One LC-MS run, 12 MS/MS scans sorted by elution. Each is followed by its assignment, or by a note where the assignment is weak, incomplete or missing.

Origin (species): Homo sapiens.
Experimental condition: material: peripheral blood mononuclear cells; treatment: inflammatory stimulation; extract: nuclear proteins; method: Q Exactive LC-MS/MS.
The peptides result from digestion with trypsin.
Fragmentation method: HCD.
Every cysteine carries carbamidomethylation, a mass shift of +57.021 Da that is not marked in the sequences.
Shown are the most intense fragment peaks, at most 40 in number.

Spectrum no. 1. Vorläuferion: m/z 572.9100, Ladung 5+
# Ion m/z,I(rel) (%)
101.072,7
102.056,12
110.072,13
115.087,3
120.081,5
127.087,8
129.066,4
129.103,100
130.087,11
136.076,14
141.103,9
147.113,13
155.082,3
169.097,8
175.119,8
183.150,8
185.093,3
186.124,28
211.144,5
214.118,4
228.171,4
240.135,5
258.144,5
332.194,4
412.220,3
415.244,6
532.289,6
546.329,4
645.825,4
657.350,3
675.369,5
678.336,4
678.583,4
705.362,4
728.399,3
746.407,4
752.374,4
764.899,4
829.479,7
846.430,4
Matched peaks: 147.113 y1 | 829.479 y7 | 415.244 y7(2+) | 764.899 y13(2+) | 846.430 y14(2+) | 214.118 b2 | 129.103 y1-H2O | 130.087 y1-NH3 | 258.144 y2-NH3 | 186.124 a2 | 412.220 internal PSNI | 101.072 imm Q | 102.056 imm E | 136.076 imm Y
What it could be:
1) NVSTKPSNIVKYPEKESEPSEKIQK isolated at M+1 | tentative, 60%
2) another sequence or form | tentative, 40%

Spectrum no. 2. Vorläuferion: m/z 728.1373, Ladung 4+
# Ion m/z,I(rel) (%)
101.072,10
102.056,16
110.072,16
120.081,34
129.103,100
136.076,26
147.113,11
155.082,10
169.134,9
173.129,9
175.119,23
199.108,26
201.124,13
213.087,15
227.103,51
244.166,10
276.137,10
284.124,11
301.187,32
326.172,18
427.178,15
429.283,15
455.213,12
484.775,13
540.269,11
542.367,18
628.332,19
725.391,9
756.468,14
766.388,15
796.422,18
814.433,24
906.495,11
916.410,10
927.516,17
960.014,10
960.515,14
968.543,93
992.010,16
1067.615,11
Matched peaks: 147.113 y1 | 244.166 y2 | 301.187 y3 | 429.283 y4 | 542.367 y5 | 756.468 y7 | 968.543 y9 | 484.775 y9(2+) | 1067.615 y10 | 992.010 y18(2+) | 628.332 b6 | 814.433 b8 | 927.516 b9 | 129.103 y1-H2O | 960.014 y18-CH4SO(2+) | 199.108 b4-NH3(2+) | 796.422 b8-H2O | 155.082 internal GP | 173.129 internal SL-CO | 201.124 internal SL | 213.087 internal PD | 227.103 internal PE | 276.137 internal M[Oxidation]K | 326.172 internal PEV | 455.213 internal PEVE | 540.269 internal PDVDI | 102.056 imm E | 960.515 y18-CH4SO(2+)+i
What it could be:
1) LKGDVDVSLPEVEGEM[Oxidation]KVPDVDIKGPK | good, 90%

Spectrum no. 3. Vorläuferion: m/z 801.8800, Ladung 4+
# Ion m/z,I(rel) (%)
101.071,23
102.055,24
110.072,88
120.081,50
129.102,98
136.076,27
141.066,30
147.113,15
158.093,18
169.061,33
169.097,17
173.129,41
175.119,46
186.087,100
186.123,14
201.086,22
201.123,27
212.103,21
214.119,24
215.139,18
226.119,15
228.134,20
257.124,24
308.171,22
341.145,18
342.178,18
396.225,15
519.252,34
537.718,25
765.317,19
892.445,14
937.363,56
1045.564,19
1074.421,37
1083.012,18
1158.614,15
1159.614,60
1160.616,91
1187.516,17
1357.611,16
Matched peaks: 175.119 y1 | 519.252 y4 | 765.317 y6 | 937.363 y8 | 1074.421 y9 | 537.718 y9(2+) | 1187.516 y10 | 1357.611 y12 | 1083.012 y19(2+) | 186.087 b2 | 257.124 b3 | 169.061 b2-NH3 | 158.093 a2 | 201.086 internal AE | 228.134 internal NL | 308.171 internal LHG | 342.178 internal NNL | 101.071 imm Q | 102.055 imm E | 110.072 imm H
What it could be:
1) ANAEELANNLKQEGHN[Deamidated]LGLLHGDMDQSER | tentative, 40%
2) ANAEELANNLKQ[Deamidated]EGHNLGLLHGDMDQSER | speculative, 25%
3) ANAEELAN[Deamidated]NLKQEGHNLGLLHGDMDQSER | speculative, 10%
4) ANAEELANN[Deamidated]LKQEGHNLGLLHGDMDQSER | speculative, 10%
Positional isomers that this scan does not fully resolve.

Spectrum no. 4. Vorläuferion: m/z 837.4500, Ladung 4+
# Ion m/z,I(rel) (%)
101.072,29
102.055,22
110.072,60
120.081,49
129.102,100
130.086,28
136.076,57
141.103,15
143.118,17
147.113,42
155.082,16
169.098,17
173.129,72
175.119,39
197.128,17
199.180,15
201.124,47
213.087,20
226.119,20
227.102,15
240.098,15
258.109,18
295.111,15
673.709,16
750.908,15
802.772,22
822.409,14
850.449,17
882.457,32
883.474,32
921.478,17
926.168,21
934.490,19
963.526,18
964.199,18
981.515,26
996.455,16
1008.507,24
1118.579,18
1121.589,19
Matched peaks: 147.113 y1 | 883.474 y23(3+) | 926.168 y24(3+) | 201.124 b2 | 934.490 b16(2+) | 129.102 y1-H2O | 130.086 y1-NH3 | 173.129 a2 | 101.072 imm Q | 102.055 imm E | 110.072 imm H
What it could be:
1) SLEQLQKENKELRAEAERLGHELQ[Deamidated]QAGLK | speculative, 15%
2) SLEQLQKENKELRAEAERLGHELQQ[Deamidated]AGLK | speculative, 10%
3) SLEQLQKEN[Deamidated]KELRAEAERLGHELQQAGLK | speculative, 10%
4) SLEQLQKENKELRAEAERLGHELQQAGLK isolated at M+1 | speculative, 10%
5) another sequence or form | tentative, 55%

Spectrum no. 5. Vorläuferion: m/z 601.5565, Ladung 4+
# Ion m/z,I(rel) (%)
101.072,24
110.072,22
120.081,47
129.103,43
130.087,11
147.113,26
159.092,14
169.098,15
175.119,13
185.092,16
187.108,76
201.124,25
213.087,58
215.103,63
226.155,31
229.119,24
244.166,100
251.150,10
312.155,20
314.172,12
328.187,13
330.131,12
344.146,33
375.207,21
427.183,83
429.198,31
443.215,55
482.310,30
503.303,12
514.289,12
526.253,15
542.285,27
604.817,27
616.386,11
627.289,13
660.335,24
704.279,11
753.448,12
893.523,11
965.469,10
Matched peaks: 147.113 y1 | 244.166 y2 | 375.207 y3 | 503.303 y4 | 616.386 y5 | 753.448 y6 | 604.817 y10(2+) | 215.103 b2 | 328.187 b3 | 443.215 b4 | 542.285 b5 | 129.103 y1-H2O | 130.087 y1-NH3 | 226.155 y2-H2O | 660.335 y11-NH3(2+) | 187.108 a2 | 514.289 a5 | 185.092 internal PD-CO | 201.124 internal DI-CO | 213.087 internal PD | 229.119 internal DI | 251.150 internal HL | 312.155 internal DVP | 314.172 internal VDV | 330.131 internal DVD | 344.146 internal DID | 427.183 internal DVPD | 429.198 internal DVDV | 526.253 internal PDVDV | 101.072 imm Q | 110.072 imm H | 159.092 imm W
What it could be:
1) VDIDVPDVDVQGPDWHLKMPK | tentative, 60%
2) VDIDVPDVN[Deamidated]VQGPDWHLKMPK | speculative, 15%
3) VDIDVPDVNVQ[Deamidated]GPDWHLKMPK | speculative, 10%

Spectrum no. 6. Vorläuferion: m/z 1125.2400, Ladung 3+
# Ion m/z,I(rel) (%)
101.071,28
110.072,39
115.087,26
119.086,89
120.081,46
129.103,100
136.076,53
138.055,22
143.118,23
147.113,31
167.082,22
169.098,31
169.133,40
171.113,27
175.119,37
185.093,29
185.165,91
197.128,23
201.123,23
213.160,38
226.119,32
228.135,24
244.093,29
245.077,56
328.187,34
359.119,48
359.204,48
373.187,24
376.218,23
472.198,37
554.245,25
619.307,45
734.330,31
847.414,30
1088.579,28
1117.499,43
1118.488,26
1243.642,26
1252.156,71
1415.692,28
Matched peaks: 147.113 y1 | 376.218 y3 | 619.307 y5 | 734.330 y6 | 847.414 y7 | 1088.579 y9 | 1252.156 y21(2+) | 213.160 b2 | 328.187 b3 | 129.103 y1-H2O | 1243.642 y21-NH3(2+) | 554.245 b5-NH3 | 185.165 a2 | 359.119 internal DEN | 101.071 imm Q | 120.081 imm F
What it could be:
1) VLDENLADPQAEDRPLVFFDLKIDNETQK isolated at M+1 | good, 90%

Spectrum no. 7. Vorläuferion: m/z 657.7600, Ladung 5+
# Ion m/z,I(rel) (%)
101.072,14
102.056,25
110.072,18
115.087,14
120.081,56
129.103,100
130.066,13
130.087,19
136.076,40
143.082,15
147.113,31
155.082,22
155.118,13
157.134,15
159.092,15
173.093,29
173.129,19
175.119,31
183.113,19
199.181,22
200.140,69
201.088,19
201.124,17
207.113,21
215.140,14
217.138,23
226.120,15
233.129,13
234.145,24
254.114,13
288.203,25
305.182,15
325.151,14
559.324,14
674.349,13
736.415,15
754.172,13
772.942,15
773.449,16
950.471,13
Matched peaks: 147.113 y1 | 234.145 y2 | 305.182 y3 | 772.942 y14(2+) | 201.088 b2 | 129.103 y1-H2O | 130.087 y1-NH3 | 201.124 y4-NH3(2+) | 254.114 b3-H2O | 325.151 b4-H2O | 102.056 a1 | 173.093 a2 | 101.072 imm Q | 773.449 y14(2+)+i
What it could be:
1) EAAAATQKRQELEAELAKVRAEMEVLLASK isolated at M+1 | tentative, 60%
2) another sequence or form | tentative, 40%

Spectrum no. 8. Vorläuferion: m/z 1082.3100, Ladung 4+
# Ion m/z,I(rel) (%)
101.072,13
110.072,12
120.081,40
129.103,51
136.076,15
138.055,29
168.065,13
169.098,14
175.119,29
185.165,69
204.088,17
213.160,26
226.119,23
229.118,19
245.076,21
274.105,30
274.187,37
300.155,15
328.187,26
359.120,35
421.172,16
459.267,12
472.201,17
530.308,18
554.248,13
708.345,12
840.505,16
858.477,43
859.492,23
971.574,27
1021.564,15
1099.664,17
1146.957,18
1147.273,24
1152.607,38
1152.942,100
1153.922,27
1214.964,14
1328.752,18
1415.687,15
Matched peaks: 175.119 y1 | 459.267 y4 | 530.308 y5 | 858.477 y8 | 971.574 y9 | 1099.664 y10 | 1328.752 y12 | 1021.564 y18(2+) | 1152.607 y20(2+) | 1152.942 y30(3+) | 1214.964 y32(3+) | 213.160 b2 | 328.187 b3 | 554.248 b5-NH3 | 185.165 a2 | 226.119 internal PQ | 229.118 internal LD | 245.076 internal DE | 300.155 internal LAD | 359.120 internal DEN | 472.201 internal LDEN | 101.072 imm Q | 120.081 imm F
What it could be:
1) VLDENLADPQAEDRPLVFFDLKIDN[Deamidated]ETQKISQLAAVNR | fair, 65%
2) VLDENLADPQAEDRPLVFFDLKIDNETQ[Deamidated]KISQLAAVNR | speculative, 10%
3) VLDEN[Deamidated]LADPQAEDRPLVFFDLKIDNETQKISQLAAVNR | speculative, 5%
4) VLDENLADPQ[Deamidated]AEDRPLVFFDLKIDNETQKISQLAAVNR | speculative, 5%
Positional isomers that this scan does not fully resolve.

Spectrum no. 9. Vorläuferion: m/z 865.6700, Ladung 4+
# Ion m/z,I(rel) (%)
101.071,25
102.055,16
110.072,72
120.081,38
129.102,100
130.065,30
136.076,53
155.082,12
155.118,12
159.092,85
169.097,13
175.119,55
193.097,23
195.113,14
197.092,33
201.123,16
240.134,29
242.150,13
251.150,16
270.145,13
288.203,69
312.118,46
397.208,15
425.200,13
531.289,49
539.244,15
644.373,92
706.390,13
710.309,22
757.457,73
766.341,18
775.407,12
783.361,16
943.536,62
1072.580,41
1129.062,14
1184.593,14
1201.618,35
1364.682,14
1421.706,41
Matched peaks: 175.119 y1 | 288.203 y2 | 531.289 y4 | 644.373 y5 | 757.457 y6 | 943.536 y7 | 1072.580 y8 | 1201.618 y9 | 1364.682 y10 | 1421.706 y11 | 775.407 y12(2+) | 1129.062 y18(2+) | 1184.593 y9-NH3 | 251.150 internal HL | 101.071 imm Q | 102.055 imm E | 110.072 imm H | 136.076 imm Y | 159.092 imm W
What it could be:
1) [Acetyl]-M[Oxidation]VSDINNGWQHLEQAEKGYEEWLLNEIR | good, 90%

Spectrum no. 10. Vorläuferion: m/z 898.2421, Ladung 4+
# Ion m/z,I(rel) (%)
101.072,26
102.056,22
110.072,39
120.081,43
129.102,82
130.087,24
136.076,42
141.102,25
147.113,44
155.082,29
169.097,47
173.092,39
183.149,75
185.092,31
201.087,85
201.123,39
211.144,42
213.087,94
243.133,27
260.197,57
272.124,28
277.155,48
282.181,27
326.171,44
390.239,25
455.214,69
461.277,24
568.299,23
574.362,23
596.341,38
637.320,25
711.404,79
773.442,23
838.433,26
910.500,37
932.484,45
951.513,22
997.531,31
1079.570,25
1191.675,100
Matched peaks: 147.113 y1 | 260.197 y2 | 773.442 y7 | 910.500 y8 | 1191.675 y11 | 596.341 y11(2+) | 201.087 b2 | 272.124 b3 | 129.102 y1-H2O | 130.087 y1-NH3 | 173.092 a2 | 282.181 internal APL | 326.171 internal PDL | 455.214 internal PDLE | 568.299 internal PDLEL | 101.072 imm Q | 102.056 imm E | 110.072 imm H
What it could be:
1) AEAPLPSPKLEGELQAPDLELSLPAIHVEGLDIK | tentative, 60%
2) another sequence or form | tentative, 40%

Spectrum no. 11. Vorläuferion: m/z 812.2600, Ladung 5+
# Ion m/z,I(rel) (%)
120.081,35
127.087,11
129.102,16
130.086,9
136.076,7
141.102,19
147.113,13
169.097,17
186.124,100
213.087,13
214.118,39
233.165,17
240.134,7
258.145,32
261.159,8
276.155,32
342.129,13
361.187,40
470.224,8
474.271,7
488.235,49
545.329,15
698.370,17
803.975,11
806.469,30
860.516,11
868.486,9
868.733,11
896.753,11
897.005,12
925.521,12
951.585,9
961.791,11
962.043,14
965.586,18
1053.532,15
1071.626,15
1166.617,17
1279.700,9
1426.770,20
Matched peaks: 147.113 y1 | 276.155 y2 | 488.235 y4 | 698.370 y6 | 806.469 y21(3+) | 214.118 b2 | 361.187 b3 | 474.271 b4 | 129.102 y1-H2O | 130.086 y1-NH3 | 258.145 y2-H2O | 470.224 y4-H2O | 186.124 a2 | 141.102 internal PA-CO | 169.097 internal PA | 213.087 internal PD | 233.165 internal FI-CO | 261.159 internal FI | 342.129 internal PDE | 120.081 imm F | 136.076 imm Y
What it could be:
1) NVFIIGATNRPDIIDPAILRPGRLDQLIYIPLPDEK isolated at M+1 | tentative, 60%
2) another sequence or form | tentative, 40%

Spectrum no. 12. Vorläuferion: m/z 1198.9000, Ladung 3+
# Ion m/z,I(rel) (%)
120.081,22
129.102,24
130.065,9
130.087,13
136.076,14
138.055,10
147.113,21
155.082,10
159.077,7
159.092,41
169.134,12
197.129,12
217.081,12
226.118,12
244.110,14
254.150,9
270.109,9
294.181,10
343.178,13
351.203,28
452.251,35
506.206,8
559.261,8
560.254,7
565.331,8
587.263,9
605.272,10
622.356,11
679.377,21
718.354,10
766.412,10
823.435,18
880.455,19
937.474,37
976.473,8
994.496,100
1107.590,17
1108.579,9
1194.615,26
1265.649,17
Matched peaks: 147.113 y1 | 294.181 y2 | 351.203 y3 | 452.251 y4 | 565.331 y5 | 622.356 y6 | 679.377 y7 | 766.412 y8 | 823.435 y9 | 880.455 y10 | 937.474 y11 | 994.496 y12 | 1107.590 y13 | 1194.615 y14 | 1265.649 y15 | 343.178 b3 | 605.272 b5 | 718.354 b6 | 130.087 y1-NH3 | 587.263 b5-H2O | 129.102 a2 | 155.082 internal GP | 159.077 internal SA | 217.081 internal SE | 244.110 internal GW | 506.206 internal GWFD | 120.081 imm F | 159.092 imm W
What it could be:
1) VGWFDLSTSGSSFDNGPSSASELASLGGGGSGGLTGFK isolated at M+1 | fair, 80%
2) VGWFDLSTSGSSFDN[Deamidated]GPSSASELASLGGGGSGGLTGFK | speculative, 5%
A deamidated peptide is hard to tell from a heavier isotope of the unmodified one.